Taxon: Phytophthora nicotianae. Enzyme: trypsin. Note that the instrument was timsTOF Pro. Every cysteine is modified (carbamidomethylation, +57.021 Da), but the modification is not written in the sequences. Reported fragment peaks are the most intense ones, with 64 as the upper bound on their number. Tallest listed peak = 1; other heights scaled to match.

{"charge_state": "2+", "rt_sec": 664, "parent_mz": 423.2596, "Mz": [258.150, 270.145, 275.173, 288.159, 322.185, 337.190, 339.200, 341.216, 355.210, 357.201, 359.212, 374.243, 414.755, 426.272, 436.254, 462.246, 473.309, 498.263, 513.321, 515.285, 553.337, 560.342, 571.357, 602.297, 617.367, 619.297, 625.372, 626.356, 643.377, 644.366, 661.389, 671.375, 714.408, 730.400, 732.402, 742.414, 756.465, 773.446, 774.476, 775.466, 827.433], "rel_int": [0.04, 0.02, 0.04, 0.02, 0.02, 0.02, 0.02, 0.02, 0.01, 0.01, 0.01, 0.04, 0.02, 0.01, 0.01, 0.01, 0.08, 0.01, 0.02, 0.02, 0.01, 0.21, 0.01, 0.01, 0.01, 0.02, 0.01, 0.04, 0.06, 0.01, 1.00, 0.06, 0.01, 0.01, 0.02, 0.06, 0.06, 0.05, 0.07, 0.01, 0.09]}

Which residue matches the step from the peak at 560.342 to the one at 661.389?
The observed gap, 101.047, agrees with the residue mass of threonine (T), 101.048.

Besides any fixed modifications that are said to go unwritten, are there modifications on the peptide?
None to report.

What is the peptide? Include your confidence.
{"ALTSVVQK": 0.99}

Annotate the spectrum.
y2-NH3 at 258.150, internal TSV-H2O at 270.145, y2 at 275.173, internal TSV at 288.159, y3 at 374.243, y4 at 473.309, b6-H2O at 553.337, y5 at 560.342, y6-H2O at 643.377, y6-NH3 at 644.366, y6 at 661.389, y7-H2O at 756.465, y7 at 774.476

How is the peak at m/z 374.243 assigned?
m/z 374.243, ion y3, the last 3 residues (VQK), charge 1+.

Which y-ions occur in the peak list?
y2, y3, y4, y5, y6 and y7.

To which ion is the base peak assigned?
Peak m/z 661.389 -> y6: the last 6 residues (TSVVQK), charge 1+.

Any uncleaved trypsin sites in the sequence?
No.